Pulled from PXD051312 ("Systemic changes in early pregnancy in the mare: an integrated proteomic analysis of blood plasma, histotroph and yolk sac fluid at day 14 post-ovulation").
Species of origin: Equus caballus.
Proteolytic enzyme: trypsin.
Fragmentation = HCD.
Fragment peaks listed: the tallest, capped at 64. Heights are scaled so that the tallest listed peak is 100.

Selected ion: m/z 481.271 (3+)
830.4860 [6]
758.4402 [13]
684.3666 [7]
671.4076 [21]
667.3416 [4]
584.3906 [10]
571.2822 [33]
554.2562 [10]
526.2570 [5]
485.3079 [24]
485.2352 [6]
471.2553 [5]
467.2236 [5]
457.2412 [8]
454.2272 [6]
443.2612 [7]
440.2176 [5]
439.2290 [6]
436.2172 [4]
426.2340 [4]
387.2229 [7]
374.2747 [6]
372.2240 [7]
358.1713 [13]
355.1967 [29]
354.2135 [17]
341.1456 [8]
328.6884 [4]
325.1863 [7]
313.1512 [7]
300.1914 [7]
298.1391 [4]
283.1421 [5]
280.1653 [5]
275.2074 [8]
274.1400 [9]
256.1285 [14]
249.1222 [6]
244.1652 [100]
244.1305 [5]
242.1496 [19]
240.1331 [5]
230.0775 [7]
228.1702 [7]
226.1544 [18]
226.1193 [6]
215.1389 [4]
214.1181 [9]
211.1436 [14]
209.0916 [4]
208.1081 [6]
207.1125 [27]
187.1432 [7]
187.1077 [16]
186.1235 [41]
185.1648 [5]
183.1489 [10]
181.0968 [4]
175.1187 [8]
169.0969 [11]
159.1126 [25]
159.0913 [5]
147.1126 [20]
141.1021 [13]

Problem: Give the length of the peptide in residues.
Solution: Residues: 13.

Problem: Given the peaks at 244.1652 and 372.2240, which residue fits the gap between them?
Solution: Taking the difference yields 128.0588, in agreement with glutamine (Q), residue mass 128.0586.

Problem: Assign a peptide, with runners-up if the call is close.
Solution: NVKDNLSSVLQPK - high

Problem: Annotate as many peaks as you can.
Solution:
- y1, 147.1126
- SV-CO internal, 159.1126
- SV-H2O internal, 169.0969
- a2, 186.1235
- SV internal, 187.1077
- b2, 214.1181
- QP internal, 226.1193
- y2-H2O, 226.1544
- VK internal, 228.1702
- DN internal, 230.0775
- LQ internal, 242.1496
- KD internal, 244.1305
- y2, 244.1652
- SSV-H2O internal, 256.1285
- SSV internal, 274.1400
- SVL internal, 300.1914
- b3-NH3, 325.1863
- y3-H2O, 354.2135
- y3-NH3, 355.1967
- KDN internal, 358.1713
- y3, 372.2240
- LSSV internal, 387.2229
- b4-H2O, 439.2290
- b4-NH3, 440.2176
- b4, 457.2412
- KDNL internal, 471.2553
- y4, 485.3079
- b5-NH3, 554.2562
- b5, 571.2822
- b6-NH3, 667.3416
- y6, 671.4076
- b6, 684.3666
- y7, 758.4402

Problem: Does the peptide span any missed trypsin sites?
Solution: Cleavage did not occur after K3; the total is 1.

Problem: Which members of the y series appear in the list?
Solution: y1, y2, y3, y4, y6 and y7.

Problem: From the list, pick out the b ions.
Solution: b2, b4, b5 and b6.

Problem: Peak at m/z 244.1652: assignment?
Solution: The signal at m/z 244.1652 is annotated y2: the last 2 residues (PK), charge 1+.